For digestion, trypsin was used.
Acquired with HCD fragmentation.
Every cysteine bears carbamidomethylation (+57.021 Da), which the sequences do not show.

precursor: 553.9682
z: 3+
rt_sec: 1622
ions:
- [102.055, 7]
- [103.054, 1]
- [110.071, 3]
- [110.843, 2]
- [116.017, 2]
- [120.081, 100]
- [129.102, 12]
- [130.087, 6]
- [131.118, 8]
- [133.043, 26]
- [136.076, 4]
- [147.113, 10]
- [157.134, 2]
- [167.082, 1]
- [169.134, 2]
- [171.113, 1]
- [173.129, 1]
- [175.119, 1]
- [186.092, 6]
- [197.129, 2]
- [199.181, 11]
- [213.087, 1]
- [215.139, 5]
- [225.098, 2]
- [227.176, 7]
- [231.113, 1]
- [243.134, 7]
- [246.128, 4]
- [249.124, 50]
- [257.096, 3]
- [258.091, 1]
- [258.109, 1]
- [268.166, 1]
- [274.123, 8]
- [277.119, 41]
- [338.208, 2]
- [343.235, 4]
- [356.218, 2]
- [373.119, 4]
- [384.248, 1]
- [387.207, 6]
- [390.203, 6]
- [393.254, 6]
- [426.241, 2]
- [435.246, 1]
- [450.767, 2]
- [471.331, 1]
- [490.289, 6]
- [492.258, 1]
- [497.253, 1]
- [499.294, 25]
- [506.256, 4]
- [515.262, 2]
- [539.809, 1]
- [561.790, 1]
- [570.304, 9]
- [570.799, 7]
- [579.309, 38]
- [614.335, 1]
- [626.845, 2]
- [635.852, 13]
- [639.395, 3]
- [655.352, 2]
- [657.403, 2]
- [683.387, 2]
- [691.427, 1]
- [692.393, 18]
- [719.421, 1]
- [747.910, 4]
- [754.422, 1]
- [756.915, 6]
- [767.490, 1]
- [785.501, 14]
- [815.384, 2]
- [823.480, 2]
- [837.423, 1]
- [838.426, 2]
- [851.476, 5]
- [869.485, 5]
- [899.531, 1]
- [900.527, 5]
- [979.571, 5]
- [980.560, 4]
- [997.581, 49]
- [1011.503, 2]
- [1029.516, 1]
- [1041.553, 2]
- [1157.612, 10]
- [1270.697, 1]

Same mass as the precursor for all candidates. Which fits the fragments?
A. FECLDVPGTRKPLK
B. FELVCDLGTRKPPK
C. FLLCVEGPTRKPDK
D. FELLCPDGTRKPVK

Choose D, FELLCPDGTRKPVK. Matched b and y ions stand at 4 for A, 8 for B, 2 for C and 17 for D.

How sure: almost certain, 99%
Fragment matches:
102.055  imm. E
120.081  imm. F
129.102  y1-H2O
130.087  y1-NH3
133.043  imm. C(cam)
147.113  y1
169.134  internal PV-CO
197.129  internal PV
199.181  internal LL-CO
213.087  internal PD
215.139  internal EL-CO
227.176  internal LL
243.134  internal EL
246.128  internal LC-CO
249.124  a2
258.091  internal CP
274.123  internal LC
277.119  b2
338.208  internal ELL-H2O
343.235  y3
356.218  internal ELL
373.119  internal CPD
384.248  y7-H2O++
387.207  internal LLC
390.203  b3
393.254  y7++
450.767  y8++
471.331  y4
490.289  y9-H2O++
499.294  y9++
570.304  y10-H2O++
570.799  y10-NH3++
579.309  y10++
626.845  y11-H2O++
635.852  y11++
655.352  internal PDGTRK
683.387  y12-H2O++
692.393  y12++
747.910  y13-H2O++
756.915  y13++
767.490  y7-H2O
785.501  y7
900.527  y8
979.571  y9-H2O
980.560  y9-NH3
997.581  y9
1157.612  y10
1270.697  y11